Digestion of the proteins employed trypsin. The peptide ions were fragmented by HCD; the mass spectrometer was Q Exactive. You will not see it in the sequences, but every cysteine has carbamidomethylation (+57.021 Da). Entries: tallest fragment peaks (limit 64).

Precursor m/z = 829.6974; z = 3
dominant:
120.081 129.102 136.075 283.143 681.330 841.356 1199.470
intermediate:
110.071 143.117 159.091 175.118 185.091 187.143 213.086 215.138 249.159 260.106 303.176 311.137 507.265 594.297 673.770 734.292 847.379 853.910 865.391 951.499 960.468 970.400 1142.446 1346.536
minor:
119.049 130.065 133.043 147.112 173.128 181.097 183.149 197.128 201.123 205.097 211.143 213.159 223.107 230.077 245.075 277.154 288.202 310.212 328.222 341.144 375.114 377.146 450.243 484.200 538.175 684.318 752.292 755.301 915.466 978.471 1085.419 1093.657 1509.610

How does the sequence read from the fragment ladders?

The precursor appears at m/z 829.6974 with charge 3+; its neutral mass is 2486.070 Da.

y fragments, read from the C-terminus, starting with one water and one proton (19.018):
y1 175.118: +156.100 = R
y2 303.176: +128.058 = Q
y3 450.243: +147.067 = F
y4 507.265: +57.022 = G
y5 594.297: +87.032 = S
y6 681.330: +87.033 = S
y7 841.356: +160.026 = C(+57.02)
y8 970.400: +129.044 = E
y9 1085.419: +115.019 = D
y10 1142.446: +57.027 = G
y11 1199.470: +57.024 = G
y12 1346.536: +147.066 = F
y13 1509.610: +163.074 = Y
Last y ion to MH+: 977.47 = a gap of unknown composition

Reading the b ions from the N-terminus, with a proton (1.007) as the start:
b? 538.175: +537.168 = a gap of unknown composition
b? 865.391: +327.216 = a gap of unknown composition
b? 978.471: +113.080 = L/I

That gives <gap 537.168><gap 327.216>LYFGGDECSSGFQR; these steps do not settle the rest. L is written for L/I.

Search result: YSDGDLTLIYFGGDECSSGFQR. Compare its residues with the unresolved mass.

537.168 = YSDGD (calculated 537.171)
327.216 = LTL (calculated 327.216)
The peptide's calculated mass is 2486.070 Da.

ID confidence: confident
Peak identities:
- 175.118: y1
- 303.176: y2
- 450.243: y3
- 507.265: y4
- 594.297: y5
- 681.330: y6
- 841.356: y7
- 970.400: y8
- 1085.419: y9
- 1142.446: y10
- 1199.470: y11
- 1346.536: y12
- 673.770: y12^2+
- 1509.610: y13
- 755.301: y13^2+
- 538.175: b5
- 865.391: b8
- 978.471: b9
- 734.292: b7-18
- 847.379: b8-18
- 960.468: b9-18
- 223.107: a2
- 187.143: int(LT-28)
- 197.128: int(LT-18)
- 205.097: int(FG)
- 215.138: int(LT)
- 230.077: int(GGD)
- 245.075: int(DE)
- 249.159: int(IY-28)
- 277.154: int(IY)
- 283.143: int(YF-28)
- 310.212: int(LTL-18)
- 311.137: int(YF)
- 328.222: int(LTL)
- 375.114: int(SDGD)
- 377.146: int(FGGD)
- 120.081: immonium F
- 133.043: immonium C(cam)
- 136.075: immonium Y